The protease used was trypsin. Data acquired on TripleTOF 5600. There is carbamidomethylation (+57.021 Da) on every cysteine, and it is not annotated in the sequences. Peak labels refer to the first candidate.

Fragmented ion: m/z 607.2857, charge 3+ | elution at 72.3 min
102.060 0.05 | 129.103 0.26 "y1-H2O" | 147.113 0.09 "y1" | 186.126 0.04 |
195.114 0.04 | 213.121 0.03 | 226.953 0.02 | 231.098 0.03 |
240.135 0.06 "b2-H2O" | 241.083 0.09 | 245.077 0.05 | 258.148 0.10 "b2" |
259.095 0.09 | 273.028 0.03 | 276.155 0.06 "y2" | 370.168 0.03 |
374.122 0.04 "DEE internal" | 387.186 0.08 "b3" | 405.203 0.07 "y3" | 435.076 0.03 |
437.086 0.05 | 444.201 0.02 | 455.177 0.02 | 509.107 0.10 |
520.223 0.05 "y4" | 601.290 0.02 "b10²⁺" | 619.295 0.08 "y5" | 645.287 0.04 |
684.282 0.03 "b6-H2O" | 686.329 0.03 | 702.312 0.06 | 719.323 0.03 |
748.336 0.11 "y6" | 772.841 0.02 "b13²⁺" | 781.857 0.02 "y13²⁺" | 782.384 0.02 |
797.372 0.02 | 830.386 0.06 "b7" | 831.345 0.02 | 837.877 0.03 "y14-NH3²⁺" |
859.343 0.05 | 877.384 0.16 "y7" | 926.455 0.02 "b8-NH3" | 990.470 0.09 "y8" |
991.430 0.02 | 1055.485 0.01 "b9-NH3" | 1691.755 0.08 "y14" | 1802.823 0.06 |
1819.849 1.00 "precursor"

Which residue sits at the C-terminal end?
Residue: lysine (K).

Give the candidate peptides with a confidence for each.
1. KEEEEGKIEEVDEEK: very high

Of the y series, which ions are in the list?
y1, y2, y3, y4, y5, y6, y7, y8, y13 and y14.

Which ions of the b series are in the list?
b2, b3, b7, b10 and b13.

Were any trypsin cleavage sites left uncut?
Uncut after K1 and K7; total 2.

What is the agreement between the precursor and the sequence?
Expected m/z 607.2863; deviation -1.0 ppm.